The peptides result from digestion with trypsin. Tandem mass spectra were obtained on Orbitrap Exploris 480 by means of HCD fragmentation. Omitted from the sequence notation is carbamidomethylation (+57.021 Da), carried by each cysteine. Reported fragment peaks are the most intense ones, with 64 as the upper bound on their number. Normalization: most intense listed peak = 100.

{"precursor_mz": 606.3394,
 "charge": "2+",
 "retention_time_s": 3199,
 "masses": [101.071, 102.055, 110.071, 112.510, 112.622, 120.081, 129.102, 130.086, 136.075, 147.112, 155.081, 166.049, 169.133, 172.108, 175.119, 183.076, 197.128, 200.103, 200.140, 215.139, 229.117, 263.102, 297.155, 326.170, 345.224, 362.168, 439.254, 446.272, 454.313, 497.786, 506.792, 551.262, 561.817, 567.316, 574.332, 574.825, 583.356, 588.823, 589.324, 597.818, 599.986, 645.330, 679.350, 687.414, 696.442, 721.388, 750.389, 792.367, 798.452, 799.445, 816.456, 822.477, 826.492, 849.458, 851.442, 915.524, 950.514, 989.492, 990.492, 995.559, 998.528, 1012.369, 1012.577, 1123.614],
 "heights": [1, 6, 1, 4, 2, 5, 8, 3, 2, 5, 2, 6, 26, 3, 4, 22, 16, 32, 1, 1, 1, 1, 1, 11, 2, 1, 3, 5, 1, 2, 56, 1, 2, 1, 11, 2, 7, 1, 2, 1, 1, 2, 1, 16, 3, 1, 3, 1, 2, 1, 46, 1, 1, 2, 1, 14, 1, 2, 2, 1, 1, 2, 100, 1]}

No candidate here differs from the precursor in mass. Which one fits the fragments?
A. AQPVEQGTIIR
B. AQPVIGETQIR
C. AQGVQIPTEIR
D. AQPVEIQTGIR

D, peptide AQPVEIQTGIR. How many b and y ions match? 8 for A, 7 for B, 4 for C and 11 for D.

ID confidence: very strong
Annotation:
* 101.071 = immonium Q
* 102.055 = immonium E
* 169.133 = internal PV-CO
* 172.108 = a2
* 175.119 = y1
* 183.076 = b2-NH3
* 197.128 = internal PV
* 200.103 = b2
* 229.117 = internal VE
* 297.155 = b3
* 326.170 = internal PVE
* 345.224 = y3
* 439.254 = internal PVEI
* 446.272 = y4
* 497.786 = y9-H2O²⁺
* 506.792 = y9²⁺
* 561.817 = y10-H2O²⁺
* 567.316 = internal PVEIQ
* 574.332 = y5
* 687.414 = y6
* 798.452 = y7-H2O
* 816.456 = y7
* 915.524 = y8
* 995.559 = y9-NH3
* 1012.577 = y9
* 1123.614 = y10-NH3
Probable co-eluting peptide: RIIAELEGDADKNLEK (3+, m/z 605.33): y1 147.112, b4 454.313, b5 583.356, b6 696.442, y9 989.492